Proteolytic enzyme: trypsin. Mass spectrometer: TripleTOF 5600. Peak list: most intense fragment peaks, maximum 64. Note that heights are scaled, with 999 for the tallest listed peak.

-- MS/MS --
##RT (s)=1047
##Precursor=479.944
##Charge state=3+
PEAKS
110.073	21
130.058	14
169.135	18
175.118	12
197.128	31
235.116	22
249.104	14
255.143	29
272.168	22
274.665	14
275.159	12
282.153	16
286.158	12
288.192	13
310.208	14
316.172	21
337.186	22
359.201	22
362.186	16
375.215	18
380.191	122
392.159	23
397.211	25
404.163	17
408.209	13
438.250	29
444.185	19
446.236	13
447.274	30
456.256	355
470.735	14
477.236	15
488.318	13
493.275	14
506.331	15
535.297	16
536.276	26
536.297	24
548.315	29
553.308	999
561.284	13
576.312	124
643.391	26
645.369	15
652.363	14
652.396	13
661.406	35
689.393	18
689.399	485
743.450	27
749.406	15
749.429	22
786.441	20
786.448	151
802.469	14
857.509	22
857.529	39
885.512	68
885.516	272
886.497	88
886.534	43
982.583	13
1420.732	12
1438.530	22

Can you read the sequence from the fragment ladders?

A precursor at m/z 479.944 with charge 3+ means a neutral mass of 1436.810 Da.

y ladder, starting at 19.018 for water plus a proton, read from the C-terminus:
y1 175.118: +156.100 = R
y2 272.168: +97.050 = P
y3 359.201: +87.033 = S
y4 456.256: +97.055 = P
y5 553.308: +97.052 = P
y7 749.429: +196.121 = possibly P + V
From the last y ion to the whole peptide (MH+): 688.39 = a stretch of undetermined residues

b ions, from the N-terminus, starting at a proton (1.007):
b(n) 576.312: +575.305 = a stretch of undetermined residues
b(n) 689.399: +113.087 = L/I
b(n) 786.448: +97.049 = P
b(n) 885.516: +99.068 = V
b(n) 982.583: +97.067 = P

Result: [575.305]LPVPPSPR, incomplete where a mass is shown. L is written for L/I.

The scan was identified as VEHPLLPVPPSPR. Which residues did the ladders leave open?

575.305 = VEHPL (calculated 575.307)
Peptide mass: 1436.814 Da (calculated).

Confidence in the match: near certain
Interpreted peaks:
- 175.118: y1
- 272.168: y2
- 359.201: y3
- 456.256: y4
- 553.308: y5
- 749.429: y7
- 375.215: y7^2
- 576.312: b5
- 689.399: b6
- 786.448: b7
- 885.516: b8
- 982.583: b9
- 255.143: y2-NH3
- 438.250: y4-H2O
- 535.297: y5-H2O
- 536.276: y5-NH3
- 548.315: a5
- 661.406: a6
- 169.135: int(PV-CO)
- 197.128: int(PV)
- 110.073: imm(H)